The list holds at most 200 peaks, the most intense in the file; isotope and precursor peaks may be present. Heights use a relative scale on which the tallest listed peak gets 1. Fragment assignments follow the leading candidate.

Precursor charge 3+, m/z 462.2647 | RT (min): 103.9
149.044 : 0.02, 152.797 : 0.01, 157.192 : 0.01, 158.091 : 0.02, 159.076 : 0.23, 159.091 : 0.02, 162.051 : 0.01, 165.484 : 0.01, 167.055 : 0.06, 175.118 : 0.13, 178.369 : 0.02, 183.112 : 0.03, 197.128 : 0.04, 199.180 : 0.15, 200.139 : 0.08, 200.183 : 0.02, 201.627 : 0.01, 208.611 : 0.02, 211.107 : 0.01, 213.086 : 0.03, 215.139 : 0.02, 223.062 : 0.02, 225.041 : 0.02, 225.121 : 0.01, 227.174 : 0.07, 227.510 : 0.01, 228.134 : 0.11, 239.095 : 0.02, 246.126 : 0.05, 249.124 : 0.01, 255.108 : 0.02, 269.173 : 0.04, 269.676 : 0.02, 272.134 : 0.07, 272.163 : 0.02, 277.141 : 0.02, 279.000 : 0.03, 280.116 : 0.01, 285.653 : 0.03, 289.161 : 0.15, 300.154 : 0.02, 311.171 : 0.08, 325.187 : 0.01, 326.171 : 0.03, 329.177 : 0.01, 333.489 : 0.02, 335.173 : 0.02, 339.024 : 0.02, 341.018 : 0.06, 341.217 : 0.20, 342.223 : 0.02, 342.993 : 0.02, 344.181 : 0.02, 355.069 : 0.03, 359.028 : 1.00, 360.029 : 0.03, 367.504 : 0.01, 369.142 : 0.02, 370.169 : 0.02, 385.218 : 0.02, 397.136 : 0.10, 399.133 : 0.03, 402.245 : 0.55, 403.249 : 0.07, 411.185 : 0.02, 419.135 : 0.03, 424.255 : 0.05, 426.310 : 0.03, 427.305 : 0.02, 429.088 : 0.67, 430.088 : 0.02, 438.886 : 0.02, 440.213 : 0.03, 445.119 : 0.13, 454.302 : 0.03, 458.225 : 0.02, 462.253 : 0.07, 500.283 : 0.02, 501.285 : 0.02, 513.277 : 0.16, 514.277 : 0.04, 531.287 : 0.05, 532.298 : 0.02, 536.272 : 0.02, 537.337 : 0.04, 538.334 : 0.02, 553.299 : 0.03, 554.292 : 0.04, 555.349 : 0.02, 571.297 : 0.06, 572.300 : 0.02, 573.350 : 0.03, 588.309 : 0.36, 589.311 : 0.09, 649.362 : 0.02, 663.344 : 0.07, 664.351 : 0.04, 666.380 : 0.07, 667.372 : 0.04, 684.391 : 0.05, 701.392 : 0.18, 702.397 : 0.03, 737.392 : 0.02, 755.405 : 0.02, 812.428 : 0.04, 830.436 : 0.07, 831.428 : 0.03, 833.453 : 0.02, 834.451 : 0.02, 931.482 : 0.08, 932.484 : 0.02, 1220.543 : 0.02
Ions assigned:
175.118,y1+
289.161,y2+
402.245,y3+
201.627,y3++
588.309,y4+
701.392,y5+
830.436,y6+
931.482,y7+
227.174,b2+
341.217,b3+
454.302,b4+
555.349,b5+
684.391,b6+
158.091,y1-NH3+
272.134,y2-NH3+
385.218,y3-NH3+
285.653,y4-H2O++
812.428,y6-H2O+
571.297,y9-NH3++
537.337,b5-H2O+
666.380,b6-H2O+
199.180,a2+
426.310,a4+
326.171,internal LTE-H2O
344.181,internal LTE
458.225,internal NLTE
200.183,a2+ isotope
342.223,b3+ isotope
403.249,y3+ isotope
589.311,y4+ isotope
702.397,y5+ isotope
932.484,y7+ isotope
Top hit: IINLTELE(cam)LNR
Estimated confidence: 0.70
Competing matches: something else [0.30]

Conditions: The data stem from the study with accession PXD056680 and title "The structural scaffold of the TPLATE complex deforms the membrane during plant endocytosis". The origin of the sample is Arabidopsis thaliana. The peptides result from digestion with trypsin.